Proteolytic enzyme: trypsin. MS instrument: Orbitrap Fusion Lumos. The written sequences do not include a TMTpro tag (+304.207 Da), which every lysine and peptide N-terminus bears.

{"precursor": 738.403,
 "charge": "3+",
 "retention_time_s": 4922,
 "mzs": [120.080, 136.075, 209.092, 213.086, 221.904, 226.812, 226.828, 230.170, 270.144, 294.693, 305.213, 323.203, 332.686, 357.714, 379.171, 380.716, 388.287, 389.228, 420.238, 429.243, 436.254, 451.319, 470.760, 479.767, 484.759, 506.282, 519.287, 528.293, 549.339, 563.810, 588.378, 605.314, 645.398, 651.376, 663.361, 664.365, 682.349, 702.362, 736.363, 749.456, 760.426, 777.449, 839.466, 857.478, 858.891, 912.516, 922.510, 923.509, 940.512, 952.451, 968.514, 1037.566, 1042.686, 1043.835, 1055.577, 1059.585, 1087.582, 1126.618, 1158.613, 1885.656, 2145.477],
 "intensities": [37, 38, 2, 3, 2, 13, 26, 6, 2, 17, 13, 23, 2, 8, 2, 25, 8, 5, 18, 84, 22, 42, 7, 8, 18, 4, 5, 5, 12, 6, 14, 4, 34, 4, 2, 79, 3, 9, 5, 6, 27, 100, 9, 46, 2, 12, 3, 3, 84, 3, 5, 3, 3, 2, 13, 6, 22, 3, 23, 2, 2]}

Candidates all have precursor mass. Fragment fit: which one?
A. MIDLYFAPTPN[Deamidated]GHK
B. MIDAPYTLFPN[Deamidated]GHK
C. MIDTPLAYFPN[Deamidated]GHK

A

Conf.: confident
Fragment ions: 777.449: b4 | 429.243: y5²⁺ | 940.512: b5 | 664.365: b3 | 857.478: y5 | 451.319: y1 | 136.075: imm(Y) | 120.080: imm(F) | 645.398: y3 | 760.426: y4 | 380.716: y4²⁺ | 323.203: y3²⁺ | 1158.613: b7 | 436.254: b1 | 1087.582: b6 | 294.693: y2²⁺ | 588.378: y2 | 1055.577: y7 | 305.213: cleaved tag | 549.339: b2 | 912.516: a5 | 479.767: y6²⁺ | 470.760: y6-H2O²⁺ | 1059.585: a6 | 749.456: a4 | 563.810: y8²⁺ | 528.293: y7²⁺ | 519.287: y7-H2O²⁺ | 213.086: internal PN[Deamidated] | 1126.618: y8 | 1037.566: y7-H2O | 923.509: b5-H2O M+1 | 922.510: b5-H2O | 270.144: internal APT